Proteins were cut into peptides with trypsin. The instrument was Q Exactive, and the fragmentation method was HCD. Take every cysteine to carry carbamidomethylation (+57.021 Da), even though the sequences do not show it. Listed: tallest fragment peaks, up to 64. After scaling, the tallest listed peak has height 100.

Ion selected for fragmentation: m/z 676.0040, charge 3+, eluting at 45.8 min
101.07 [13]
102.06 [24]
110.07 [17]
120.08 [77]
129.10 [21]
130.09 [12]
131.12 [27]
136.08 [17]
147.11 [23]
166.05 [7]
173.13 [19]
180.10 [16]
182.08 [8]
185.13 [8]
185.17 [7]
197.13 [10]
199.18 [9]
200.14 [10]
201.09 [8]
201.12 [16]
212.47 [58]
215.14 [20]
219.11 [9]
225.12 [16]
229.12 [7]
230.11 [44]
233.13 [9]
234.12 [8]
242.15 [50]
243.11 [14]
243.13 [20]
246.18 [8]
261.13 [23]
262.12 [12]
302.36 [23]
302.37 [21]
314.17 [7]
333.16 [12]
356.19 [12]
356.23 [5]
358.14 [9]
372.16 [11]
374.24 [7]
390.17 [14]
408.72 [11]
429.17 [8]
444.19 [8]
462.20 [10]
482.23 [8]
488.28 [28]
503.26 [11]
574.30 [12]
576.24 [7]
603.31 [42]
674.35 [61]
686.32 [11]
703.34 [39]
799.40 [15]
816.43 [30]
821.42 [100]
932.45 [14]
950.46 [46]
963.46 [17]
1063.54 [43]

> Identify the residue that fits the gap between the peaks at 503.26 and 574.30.
The step is 71.04; alanine (A) has residue mass 71.04 and matches it.

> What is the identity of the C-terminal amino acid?
Residue: lysine (K).

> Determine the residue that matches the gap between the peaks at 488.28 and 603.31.
The separation is 115.03, consistent with aspartate (D) at residue mass 115.03.

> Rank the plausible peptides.
LQNFAELM(ox)LEFADNQVK
How sure: 0.99
Lower-ranked matches: none in contention

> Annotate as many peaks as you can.
m/z 147.11: y1
m/z 246.18: y2
m/z 374.24: y3
m/z 488.28: y4
m/z 603.31: y5
m/z 674.35: y6
m/z 821.42: y7
m/z 950.46: y8
m/z 1063.54: y9
m/z 242.15: b2
m/z 356.19: b3
m/z 503.26: b4
m/z 574.30: b5
m/z 703.34: b6
m/z 816.43: b7
m/z 963.46: b8
m/z 129.10: y1-18
m/z 130.09: y1-17
m/z 356.23: y3-18
m/z 932.45: y8-18
m/z 225.12: b2-17
m/z 686.32: b6-17
m/z 799.40: b7-17
m/z 201.09: AE internal
m/z 215.14: EL-28 internal
m/z 219.11: FA internal
m/z 233.13: LM(ox)-28 internal
m/z 234.12: NF-28 internal
m/z 243.11: QN internal
m/z 243.13: EL internal
m/z 261.13: LM(ox) internal
m/z 262.12: NF internal
m/z 314.17: AEL internal
m/z 333.16: NFA internal
m/z 358.14: DNQ internal
m/z 372.16: ELM(ox)-18 internal
m/z 390.17: ELM(ox) internal
m/z 429.17: ADNQ internal
m/z 462.20: NFAE internal
m/z 101.07: Imm-Q
m/z 102.06: Imm-E
m/z 120.08: Imm-F

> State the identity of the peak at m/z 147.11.
That's y1 at m/z 147.11, in other words the last residue (K), charge 1+.